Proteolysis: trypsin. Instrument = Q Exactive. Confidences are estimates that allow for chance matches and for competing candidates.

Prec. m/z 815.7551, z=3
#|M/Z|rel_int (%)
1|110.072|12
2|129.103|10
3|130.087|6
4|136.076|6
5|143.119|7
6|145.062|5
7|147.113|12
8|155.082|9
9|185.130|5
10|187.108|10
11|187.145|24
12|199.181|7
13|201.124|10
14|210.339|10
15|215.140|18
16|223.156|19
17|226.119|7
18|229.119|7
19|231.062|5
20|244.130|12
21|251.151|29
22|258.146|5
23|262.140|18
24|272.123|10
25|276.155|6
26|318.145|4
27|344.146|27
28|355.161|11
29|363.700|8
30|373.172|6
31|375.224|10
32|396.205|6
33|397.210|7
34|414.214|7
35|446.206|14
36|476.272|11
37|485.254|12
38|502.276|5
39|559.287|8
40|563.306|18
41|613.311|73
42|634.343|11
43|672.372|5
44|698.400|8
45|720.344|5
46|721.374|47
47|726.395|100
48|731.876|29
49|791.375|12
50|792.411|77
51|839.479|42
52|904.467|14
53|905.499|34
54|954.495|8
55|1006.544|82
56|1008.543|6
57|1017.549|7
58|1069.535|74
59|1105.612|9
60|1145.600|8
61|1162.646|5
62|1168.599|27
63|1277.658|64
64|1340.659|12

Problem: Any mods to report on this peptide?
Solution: Yes, specifically deamidation on N11.

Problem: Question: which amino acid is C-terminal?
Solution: It is lysine (K).

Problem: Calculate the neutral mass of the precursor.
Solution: Neutral mass = 3 × (m/z − 1.00728) = 2444.243 Da.

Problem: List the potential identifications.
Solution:
  HIYAQIIDDVN(deam)GVTLASASTLDK - confident

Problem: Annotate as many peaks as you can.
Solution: 110.072 (immonium H), 129.103 (y1-18), 130.087 (y1-17), 136.076 (immonium Y), 147.113 (y1), 185.130 (internal-LA), 187.145 (internal-TL-28), 201.124 (internal-VT), 215.140 (internal-TL), 223.156 (a2), 229.119 (internal-ID), 231.062 (internal-DD), 244.130 (y2-18), 251.151 (b2), 258.146 (internal-GVT), 262.140 (y2), 272.123 (internal-VN(deam)G), 344.146 (internal-IDD), 363.700 (b6^2), 373.172 (internal-N(deam)GVT), 375.224 (y3), 396.205 (b3-18), 414.214 (b3), 476.272 (y4), 485.254 (b4), 563.306 (y5), 613.311 (b5), 634.343 (y6), 698.400 (a6), 721.374 (y7), 726.395 (b6), 792.411 (y8), 839.479 (b7), 905.499 (y9), 1006.544 (y10), 1069.535 (b9), 1105.612 (y11), 1145.600 (y12-17), 1168.599 (b10), 1277.658 (y13), 1340.659 (b12)

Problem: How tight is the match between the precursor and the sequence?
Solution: We calculate m/z 815.7551, so the error is 0.0 ppm.

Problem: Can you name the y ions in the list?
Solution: y1, y2, y3, y4, y5, y6, y7, y8, y9, y10, y11 and y13.

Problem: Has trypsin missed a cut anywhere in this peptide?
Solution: There are none.

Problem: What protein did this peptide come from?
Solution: Large ribosomal subunit protein uL18 (rplR, P46899), residues 39 to 61.